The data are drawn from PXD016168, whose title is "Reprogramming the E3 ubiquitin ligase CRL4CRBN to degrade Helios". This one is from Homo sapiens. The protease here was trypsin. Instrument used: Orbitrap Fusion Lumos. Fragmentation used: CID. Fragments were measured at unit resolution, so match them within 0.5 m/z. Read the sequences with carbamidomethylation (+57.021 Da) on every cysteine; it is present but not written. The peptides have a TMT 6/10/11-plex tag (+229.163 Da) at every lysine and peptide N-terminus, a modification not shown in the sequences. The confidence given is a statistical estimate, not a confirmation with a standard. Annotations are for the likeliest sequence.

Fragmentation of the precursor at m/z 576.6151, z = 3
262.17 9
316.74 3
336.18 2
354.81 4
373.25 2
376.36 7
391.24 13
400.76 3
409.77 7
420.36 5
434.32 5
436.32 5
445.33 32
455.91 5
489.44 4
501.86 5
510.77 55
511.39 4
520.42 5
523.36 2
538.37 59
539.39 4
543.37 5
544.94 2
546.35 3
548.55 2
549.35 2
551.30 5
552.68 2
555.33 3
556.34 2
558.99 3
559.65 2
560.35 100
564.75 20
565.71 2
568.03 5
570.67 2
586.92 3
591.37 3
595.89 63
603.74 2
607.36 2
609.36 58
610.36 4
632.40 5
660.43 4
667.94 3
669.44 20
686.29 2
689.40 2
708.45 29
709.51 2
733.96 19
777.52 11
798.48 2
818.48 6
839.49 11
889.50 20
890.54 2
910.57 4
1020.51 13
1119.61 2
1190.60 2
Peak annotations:
* 262.17 = y2 +SR
* 391.24 = y3 +E
* 538.37 = y4 +F
* 609.36 = y5 +A
* 708.45 = y6 +V
* 354.81 = y6(2+)
* 839.49 = y7 +M
* 420.36 = y7(2+)
* 910.57 = y8 +A
* 455.91 = y8(2+)
* 434.32 = b2 +GM[Oxidation]
* 632.40 = b4 +PT
* 689.40 = b5 +G
* 818.48 = b6 +E
* 889.50 = b7 +A
* 445.33 = b7(2+)
* 1020.51 = b8 +M
* 510.77 = b8(2+)
* 1119.61 = b9 +V
* 560.35 = b9(2+)
* 1190.60 = b10 +A
* 595.89 = b10(2+)
* 669.44 = b11(2+) +F
* 733.96 = b12(2+) +E
* 777.52 = b13(2+) +S
* 591.37 = y5-H2O
* 436.32 = b7-H2O(2+)
* 501.86 = b8-H2O(2+)
* 551.30 = b9-H2O(2+)
* 586.92 = b10-H2O(2+)
* 660.43 = b11-H2O(2+)
* 539.39 = y4 iso1
* 610.36 = y5 iso1
* 709.51 = y6 iso1
* 890.54 = b7 iso1
Proposed sequence: GM[Oxidation]PTGEAMVAFESR (secure, 99%)
Monoisotopic mass: 1726.8221 Da | Precursor mass error: +0.8 ppm | Share of listed intensity explained: 85% | Cleavages seen: 11 of 13 | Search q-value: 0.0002 | Protein match: RNA-binding protein 12 (RBM12, Q9NTZ6) | Precursor neutral mass: 1726.823 Da | Residues the ladder does not order: G1-M2, P3-T4